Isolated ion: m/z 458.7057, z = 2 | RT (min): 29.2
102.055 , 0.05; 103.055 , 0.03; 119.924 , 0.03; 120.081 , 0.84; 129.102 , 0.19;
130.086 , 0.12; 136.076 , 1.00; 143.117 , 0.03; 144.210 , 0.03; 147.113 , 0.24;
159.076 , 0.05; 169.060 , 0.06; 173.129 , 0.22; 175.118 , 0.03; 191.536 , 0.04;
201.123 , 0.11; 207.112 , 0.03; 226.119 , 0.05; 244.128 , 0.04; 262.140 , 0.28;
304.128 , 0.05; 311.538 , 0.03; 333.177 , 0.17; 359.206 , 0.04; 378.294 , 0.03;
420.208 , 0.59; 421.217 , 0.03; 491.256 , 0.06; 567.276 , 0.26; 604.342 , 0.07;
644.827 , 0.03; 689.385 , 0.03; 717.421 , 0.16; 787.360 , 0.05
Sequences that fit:
1. EGYFSADK (99%)
Modifications: none | Elemental formula: C41H57N9O15 | Theoretical neutral mass: 915.3974 Da | Error: -0.6 ppm | Intensity explained: 78% | Cleavages seen: 6 of 7 | Stretches of unproven order: G2-Y3
Assigned peaks:
* 147.113 = y1 +K
* 262.140 = y2 +D
* 333.177 = y3 +A
* 420.208 = y4 +S
* 567.276 = y5 +F
* 787.360 = y7 +GY
* 129.102 = y1-H2O
* 130.086 = y1-NH3
* 244.128 = y2-H2O
* 169.060 = b2-H2O
* 102.055 = a1
* 159.076 = a2
* 120.081 = imm(F)
* 136.076 = imm(Y)

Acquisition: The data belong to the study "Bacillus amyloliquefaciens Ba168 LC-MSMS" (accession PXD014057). Source organism: Bacillus amyloliquefaciens. Sample conditions: strain: Ba168 (CGMCC 6462); material: culture supernatant proteins; medium: inorganic nitrogen medium (glucose, ammonium sulfate); time: 72 h; extract: ammonium sulfate precipitate, tryptic digest. Digestion was done with trypsin. Data were collected on Q Exactive.